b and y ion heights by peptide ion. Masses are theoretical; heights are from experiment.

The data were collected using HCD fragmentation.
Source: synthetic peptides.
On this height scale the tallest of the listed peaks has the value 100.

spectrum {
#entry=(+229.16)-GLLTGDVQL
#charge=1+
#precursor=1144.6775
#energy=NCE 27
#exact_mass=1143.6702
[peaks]
260.160=2 y2+
287.192=3 b1+
400.276=16 b2+
513.360=34 b3+
614.407=28 b4+
632.325=3 y6+
671.429=10 b5+
745.409=3 y7+
786.456=100 b6+
858.493=1 y8+
885.524=56 b7+
1013.583=49 b8+
}

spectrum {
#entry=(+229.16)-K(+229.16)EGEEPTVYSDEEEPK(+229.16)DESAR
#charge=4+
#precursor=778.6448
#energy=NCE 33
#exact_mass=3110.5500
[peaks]
175.119=12 y1+
246.156=2 y2+
294.218=3 b1++
333.188=12 y3+
358.739=14 b2++
387.250=3 b3++
451.771=20 b4++
462.231=34 y4+
516.292=100 b5++
564.819=10 b6++
577.258=2 y5+
580.809=17 y8++
587.428=3 b1+
615.343=30 b7++
645.330=13 y9++
664.877=34 b8++
709.852=45 y10++
716.471=1 b2+
746.408=20 b9++
767.365=8 y11++
789.924=7 b10++
810.881=15 y12++
845.774=1 b16+++
847.438=28 b11++
884.116=13 b17+++
892.413=19 y13++
902.535=4 b4+
911.959=7 b12++
927.130=2 b18+++
941.947=6 y14++
956.141=2 b19+++
976.480=6 b13++
979.820=7 b20+++
992.471=4 y15++
1031.577=13 b5+
1041.002=26 b14++
1105.519=2 y17++
1160.611=2 y8+
1198.551=3 y19++
1229.678=1 b7+
1328.746=1 b8+
}

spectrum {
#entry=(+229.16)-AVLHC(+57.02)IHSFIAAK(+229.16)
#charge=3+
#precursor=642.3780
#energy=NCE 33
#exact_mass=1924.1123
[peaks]
301.207=8 b1+
325.713=17 b4++
376.276=60 y1+
400.276=18 b2+
405.728=72 b5++
447.313=53 y2+
462.270=21 b6++
501.800=26 y7++
513.360=26 b3+
518.350=100 y3+
530.800=67 b7++
574.316=57 b8++
631.434=60 y4+
638.358=7 y9++
647.850=32 b9++
650.419=25 b4+
704.392=25 b10++
706.887=5 y10++
739.911=14 b11++
763.429=4 y11++
778.502=48 y5+
810.449=31 b5+
865.534=75 y6+
923.533=29 b6+
1002.593=24 y7+
}

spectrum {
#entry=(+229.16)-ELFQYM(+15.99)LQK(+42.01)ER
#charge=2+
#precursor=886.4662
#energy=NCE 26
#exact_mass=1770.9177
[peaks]
175.119=62 y1+
304.162=8 y2+
358.208=2 y5++
359.213=100 b1+
472.297=69 b2+
474.267=11 y3+
602.326=13 y4+
619.365=41 b3+
715.410=13 y5+
734.889=7 b9++
747.424=49 b4+
862.445=8 y6+
910.487=27 b5+
1025.508=10 y7+
1057.523=8 b6+
1153.567=8 y8+
1170.607=7 b7+
1298.665=6 b8+
1300.635=11 y9+
1413.719=6 y10+
1597.813=2 b10+
}